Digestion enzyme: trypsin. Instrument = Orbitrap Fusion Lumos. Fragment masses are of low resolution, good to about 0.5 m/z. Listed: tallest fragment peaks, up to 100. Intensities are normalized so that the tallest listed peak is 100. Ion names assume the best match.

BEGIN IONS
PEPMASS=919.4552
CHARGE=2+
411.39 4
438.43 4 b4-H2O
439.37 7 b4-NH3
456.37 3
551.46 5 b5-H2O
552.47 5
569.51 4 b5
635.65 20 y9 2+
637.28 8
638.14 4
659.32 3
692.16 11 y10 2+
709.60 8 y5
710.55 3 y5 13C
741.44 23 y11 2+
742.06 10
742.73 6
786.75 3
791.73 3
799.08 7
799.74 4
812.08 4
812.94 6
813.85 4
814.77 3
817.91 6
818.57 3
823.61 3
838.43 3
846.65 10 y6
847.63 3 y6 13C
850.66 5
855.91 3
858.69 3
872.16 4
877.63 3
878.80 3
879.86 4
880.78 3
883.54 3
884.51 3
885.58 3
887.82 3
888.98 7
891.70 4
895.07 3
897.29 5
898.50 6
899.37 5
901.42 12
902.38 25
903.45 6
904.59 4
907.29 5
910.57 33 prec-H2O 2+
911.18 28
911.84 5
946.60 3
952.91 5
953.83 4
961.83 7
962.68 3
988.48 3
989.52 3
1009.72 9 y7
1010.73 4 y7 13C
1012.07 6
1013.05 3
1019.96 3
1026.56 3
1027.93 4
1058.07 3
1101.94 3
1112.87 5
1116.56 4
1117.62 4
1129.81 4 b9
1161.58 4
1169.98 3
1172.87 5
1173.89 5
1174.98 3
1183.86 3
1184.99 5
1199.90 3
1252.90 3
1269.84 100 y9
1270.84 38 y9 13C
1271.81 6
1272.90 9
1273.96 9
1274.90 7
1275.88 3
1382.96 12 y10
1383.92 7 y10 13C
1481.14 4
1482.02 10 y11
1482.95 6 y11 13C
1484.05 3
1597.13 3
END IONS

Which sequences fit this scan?
1. QLDVLPYYHSFWNR (0.99)

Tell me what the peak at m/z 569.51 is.
The ion observed at m/z 569.51 is b5. It represents the first 5 residues (QLDVL), charge 1+.

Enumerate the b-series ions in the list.
b5 and b9.

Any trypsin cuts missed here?
No.